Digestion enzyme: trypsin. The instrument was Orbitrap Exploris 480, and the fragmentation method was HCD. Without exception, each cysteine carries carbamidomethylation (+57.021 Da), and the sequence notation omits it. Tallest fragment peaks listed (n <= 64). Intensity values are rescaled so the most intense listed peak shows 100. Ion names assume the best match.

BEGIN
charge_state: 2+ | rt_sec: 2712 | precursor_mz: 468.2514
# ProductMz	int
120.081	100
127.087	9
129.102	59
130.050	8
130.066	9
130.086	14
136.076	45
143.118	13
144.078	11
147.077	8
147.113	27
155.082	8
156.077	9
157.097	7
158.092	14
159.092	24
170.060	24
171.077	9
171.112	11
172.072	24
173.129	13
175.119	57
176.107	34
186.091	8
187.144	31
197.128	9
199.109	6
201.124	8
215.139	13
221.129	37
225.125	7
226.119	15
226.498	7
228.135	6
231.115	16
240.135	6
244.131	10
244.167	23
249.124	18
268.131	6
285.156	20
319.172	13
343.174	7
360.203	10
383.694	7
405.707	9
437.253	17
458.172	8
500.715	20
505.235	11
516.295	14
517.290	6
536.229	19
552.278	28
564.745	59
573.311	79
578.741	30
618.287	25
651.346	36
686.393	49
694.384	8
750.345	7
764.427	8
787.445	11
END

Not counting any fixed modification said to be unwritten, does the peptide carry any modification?
Modifications to report: none.

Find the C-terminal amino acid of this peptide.
Arginine (R).

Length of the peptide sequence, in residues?
8 residues.

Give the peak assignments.
175.119 y1 +R, 437.253 y3 +VY, 552.278 y4 +D, 651.346 y5 +V, 764.427 y6 +L, 172.072 b2 +NG, 285.156 b3 +L, 158.092 y1-NH3, 268.131 b3-NH3, 144.078 a2, 136.076 Y immonium

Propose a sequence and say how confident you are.
NGLVDVYR, 98%

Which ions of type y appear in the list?
y1, y3, y4, y5 and y6.

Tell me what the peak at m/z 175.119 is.
Ion y1 is the peak at m/z 175.119: the last residue (R), charge 1+.

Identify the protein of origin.
ADP/ATP translocase (PET9, A0ABP0CNR1, Sporothrix eucalyptigena), residues 164 to 171 (not unique: other genes encoding it, 1).